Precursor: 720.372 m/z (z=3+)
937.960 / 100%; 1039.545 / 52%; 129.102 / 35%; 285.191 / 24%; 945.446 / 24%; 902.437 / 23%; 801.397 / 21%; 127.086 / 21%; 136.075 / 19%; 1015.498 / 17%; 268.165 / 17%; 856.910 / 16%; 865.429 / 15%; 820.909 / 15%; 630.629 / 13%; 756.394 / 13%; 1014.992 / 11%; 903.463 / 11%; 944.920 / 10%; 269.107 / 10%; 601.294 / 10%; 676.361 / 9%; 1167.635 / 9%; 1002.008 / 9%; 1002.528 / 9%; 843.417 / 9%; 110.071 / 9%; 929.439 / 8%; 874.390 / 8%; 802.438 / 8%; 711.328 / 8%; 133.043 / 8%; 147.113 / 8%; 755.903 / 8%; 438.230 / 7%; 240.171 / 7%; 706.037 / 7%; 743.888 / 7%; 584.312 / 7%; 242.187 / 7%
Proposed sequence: LK[Carbamyl]AYEDQTKPVLEYYQK
Confidence in the match: likely
Also possible: [Carbamyl]-LKAYEDQTKPVLEYYQK, unlikely
Protein: GTP:AMP phosphotransferase AK3, mitochondrial (AK3, Q9UIJ7); Measured neutral mass: 2158.094 Da
What each peak is for the first candidate:
y1 147.11
y3 438.23
y4 601.29
y6 843.42
y8 1039.55
y9 1167.64
y12 2+ 756.39
y13 2+ 820.91
y14 2+ 902.44
y15 2+ 937.96
b2 285.19
y1-H2O 129.10
y15-NH3 2+ 929.44
y16-NH3 2+ 1014.99
b2-NH3 268.17
b7-NH3 874.39
imm. Y 136.08
y16-NH3 2+ isotope 1015.50

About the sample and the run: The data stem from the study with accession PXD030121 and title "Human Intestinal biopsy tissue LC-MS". Organism of origin: Homo sapiens. Experimental condition: material: colon biopsy tissue; clinical group: severe ulcerative colitis; treatment: none (no infliximab history). Digestion was done with trypsin. Instrument: Orbitrap Exploris 480 (fragmentation by HCD).